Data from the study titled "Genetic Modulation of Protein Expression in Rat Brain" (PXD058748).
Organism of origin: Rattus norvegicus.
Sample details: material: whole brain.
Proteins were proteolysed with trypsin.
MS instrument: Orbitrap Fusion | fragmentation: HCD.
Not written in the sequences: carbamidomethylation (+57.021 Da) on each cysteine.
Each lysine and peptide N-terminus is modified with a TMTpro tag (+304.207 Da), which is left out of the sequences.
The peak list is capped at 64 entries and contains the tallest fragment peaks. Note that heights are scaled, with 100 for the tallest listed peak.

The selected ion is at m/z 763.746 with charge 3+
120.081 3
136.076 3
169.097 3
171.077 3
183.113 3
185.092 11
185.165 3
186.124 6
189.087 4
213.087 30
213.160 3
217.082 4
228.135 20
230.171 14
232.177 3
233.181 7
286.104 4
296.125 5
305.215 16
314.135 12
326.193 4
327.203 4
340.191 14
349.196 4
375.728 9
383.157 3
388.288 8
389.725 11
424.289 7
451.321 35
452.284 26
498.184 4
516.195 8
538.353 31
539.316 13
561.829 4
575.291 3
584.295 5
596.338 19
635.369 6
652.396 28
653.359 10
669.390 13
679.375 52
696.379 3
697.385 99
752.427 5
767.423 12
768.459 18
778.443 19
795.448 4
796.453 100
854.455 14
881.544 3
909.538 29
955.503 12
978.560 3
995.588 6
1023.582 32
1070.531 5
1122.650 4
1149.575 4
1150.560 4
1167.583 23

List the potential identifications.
{"FSGTVLNVPDTSDNSK": 0.99}

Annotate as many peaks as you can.
y1	451.321
y2	538.353
y3	652.396
y4	767.423
y5	854.455
y6	955.503
y7	1070.531
y8	1167.583
y8²⁺	584.295
b1	452.284
b2	539.316
b3	596.338
b4	697.385
b5	796.453
b6	909.538
b7	1023.582
b8	1122.650
y3-NH3	635.369
y8-H2O	1149.575
y8-NH3	1150.560
y8-H2O²⁺	575.291
b4-H2O	679.375
b5-H2O	778.443
a1	424.289
a4	669.390
a5	768.459
a6	881.544
a7	995.588
int. TS-H2O	171.077
int. PD-CO	185.092
int. VL-CO	185.165
int. TS	189.087
int. PD	213.087
int. VL	213.160
int. DT	217.082
int. LN	228.135
int. PDT-H2O	296.125
int. PDT	314.135
int. VLN	327.203
int. PDTSD	516.195
immonium F	120.081
tag ion	305.215

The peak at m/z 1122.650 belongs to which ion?
It is b8 at m/z 1122.650: the first 8 residues (FSGTVLNV), charge 1+.

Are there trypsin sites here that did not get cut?
There are none.

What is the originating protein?
Serine/threonine-protein kinase MRCK beta (Cdc42bpb, Q7TT49), residues 1531 to 1546.